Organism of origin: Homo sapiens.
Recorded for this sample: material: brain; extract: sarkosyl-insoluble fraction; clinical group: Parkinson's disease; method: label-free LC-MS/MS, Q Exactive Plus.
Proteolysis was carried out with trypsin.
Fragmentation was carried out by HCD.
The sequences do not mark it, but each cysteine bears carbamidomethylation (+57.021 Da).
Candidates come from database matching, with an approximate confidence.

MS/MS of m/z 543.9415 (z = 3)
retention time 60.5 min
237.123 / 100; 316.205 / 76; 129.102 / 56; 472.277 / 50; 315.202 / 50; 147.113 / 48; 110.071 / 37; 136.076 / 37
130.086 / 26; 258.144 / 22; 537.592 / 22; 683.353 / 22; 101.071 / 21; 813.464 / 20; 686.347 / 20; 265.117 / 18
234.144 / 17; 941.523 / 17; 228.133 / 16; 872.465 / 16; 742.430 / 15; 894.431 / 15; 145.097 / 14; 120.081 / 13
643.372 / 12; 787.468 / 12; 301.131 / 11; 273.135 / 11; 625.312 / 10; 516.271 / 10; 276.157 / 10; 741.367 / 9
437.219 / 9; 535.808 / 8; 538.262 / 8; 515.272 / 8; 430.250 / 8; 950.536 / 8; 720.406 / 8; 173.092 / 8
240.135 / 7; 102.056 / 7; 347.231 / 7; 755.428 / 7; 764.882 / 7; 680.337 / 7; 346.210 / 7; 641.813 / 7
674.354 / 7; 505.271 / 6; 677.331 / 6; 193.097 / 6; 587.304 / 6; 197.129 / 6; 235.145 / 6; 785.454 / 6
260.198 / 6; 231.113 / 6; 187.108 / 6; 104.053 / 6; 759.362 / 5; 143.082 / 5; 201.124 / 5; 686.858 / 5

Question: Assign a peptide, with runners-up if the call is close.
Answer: TYVQEHSVVDPVEK [confident, 99%]

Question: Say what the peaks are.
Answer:
147.113	y1+
276.157	y2+
472.277	y4+
587.304	y5+
785.454	y7+
872.465	y8+
505.271	y9++
683.353	y12++
764.882	y13++
265.117	b2+
129.102	y1-H2O+
130.086	y1-NH3+
258.144	y2-H2O+
625.312	y11-NH3++
674.354	y12-H2O++
237.123	a2+
538.262	p-NH3+++
187.108	internal SV
197.129	internal PV
228.133	internal VQ
101.071	imm Q
102.056	imm E
110.071	imm H
136.076	imm Y
Probable co-eluting peptide: RMLELVAQK (2+), giving y3+ 346.210, b6+ 742.430, b7+ 813.464, b8+ 941.523